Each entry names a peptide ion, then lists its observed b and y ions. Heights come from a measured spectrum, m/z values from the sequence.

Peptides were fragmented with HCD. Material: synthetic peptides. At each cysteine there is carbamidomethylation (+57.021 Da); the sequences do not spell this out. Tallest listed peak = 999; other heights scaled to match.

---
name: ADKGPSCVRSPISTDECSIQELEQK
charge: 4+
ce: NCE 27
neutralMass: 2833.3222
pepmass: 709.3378
m_z: [147.113, 275.171, 315.166, 372.188, 387.703, 404.214, 444.245, 452.563, 486.240, 517.298, 524.588, 556.273, 567.602, 567.777, 620.945, 634.824, 646.341, 649.956, 678.340, 728.864, 730.337, 773.351, 774.399, 786.378, 850.899, 887.483, 930.914, 932.436, 971.473, 974.430, 1030.972, 1095.002, 1134.546, 1159.523, 1263.589]
i: [150, 180, 30, 50, 110, 300, 110, 30, 30, 270, 100, 30, 160, 120, 50, 529, 509, 40, 260, 280, 60, 110, 999, 779, 829, 290, 220, 60, 40, 639, 230, 80, 110, 110, 30]
ann: ["y1", "y2", "b3", "b4", "y6++", "y3", "y7++", "b13+++", "b9++", "y4", "b15+++", "b6", "b16+++", "y9++", "b17+++", "b12++", "y5", "b18+++", "b13++", "b14++", "b20+++", "b21+++", "y6", "b15++", "b16++", "y7", "b17++", "y16++", "b9", "b18++", "b19++", "b20++", "y9", "b21++", "y10"]

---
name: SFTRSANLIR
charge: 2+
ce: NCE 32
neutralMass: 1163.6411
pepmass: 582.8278
m_z: [175.119, 235.108, 288.203, 290.148, 336.155, 382.688, 401.287, 415.254, 439.230, 465.778, 492.257, 515.330, 539.312, 579.289, 586.367, 650.326, 673.399, 764.369, 877.453, 990.537]
i: [999, 210, 60, 20, 40, 40, 40, 30, 80, 80, 90, 70, 30, 30, 140, 40, 430, 270, 420, 340]
ann: ["y1", "b2", "y2", "b5++", "b3", "b7++", "y3", "y7++", "b8++", "y8++", "b4", "y4", "y9++", "b5", "y5", "b6", "y6", "b7", "b8", "b9"]

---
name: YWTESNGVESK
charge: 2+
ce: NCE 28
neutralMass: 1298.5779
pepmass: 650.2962
m_z: [147.113, 234.145, 350.150, 363.187, 451.198, 462.256, 519.277, 568.765, 633.320, 720.352, 849.395, 950.443, 1136.522]
i: [20, 80, 440, 70, 50, 20, 50, 50, 50, 190, 190, 999, 60]
ann: ["y1", "y2", "b2", "y3", "b3", "y4", "y5", "y10++", "y6", "y7", "y8", "y9", "y10"]

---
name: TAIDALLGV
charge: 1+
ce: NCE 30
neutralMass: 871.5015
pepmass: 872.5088
m_z: [173.092, 175.108, 286.176, 288.192, 401.203, 472.240, 472.313, 585.324, 698.408]
i: [120, 30, 170, 60, 320, 999, 50, 649, 90]
ann: ["b2", "y2", "b3", "y3", "b4", "b5", "y5", "b6", "b7"]

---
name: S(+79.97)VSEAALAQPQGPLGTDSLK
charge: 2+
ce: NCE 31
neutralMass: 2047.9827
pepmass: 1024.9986
m_z: [147.113, 267.074, 347.229, 354.106, 462.256, 483.149, 554.186, 556.801, 563.304, 620.325, 625.223, 738.307, 809.344, 830.462, 887.483, 1015.542, 1112.595, 1240.653, 1311.690, 1424.774, 1495.812, 1566.849]
i: [20, 30, 30, 20, 30, 20, 40, 20, 20, 90, 20, 10, 10, 100, 200, 30, 999, 80, 230, 90, 50, 20]
ann: ["y1", "b2", "y3", "b3", "y4", "b4", "b5", "y11++", "y5", "y6", "b6", "b7", "b8", "y8", "y9", "y10", "y11", "y12", "y13", "y14", "y15", "y16"]

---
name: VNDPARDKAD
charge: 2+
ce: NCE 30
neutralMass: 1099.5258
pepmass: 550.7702
m_z: [134.045, 205.082, 214.119, 329.146, 333.177, 386.701, 444.215, 448.733, 484.251, 501.236, 675.342, 768.363, 772.395, 887.422, 896.458, 1001.465]
i: [38, 135, 327, 557, 58, 711, 230, 115, 538, 519, 58, 58, 999, 423, 96, 154]
ann: ["y1", "y2", "b2", "b3", "y3", "y7++", "y8++", "b8++", "b9++", "y9++", "y6", "b7", "y7", "y8", "b8", "y9"]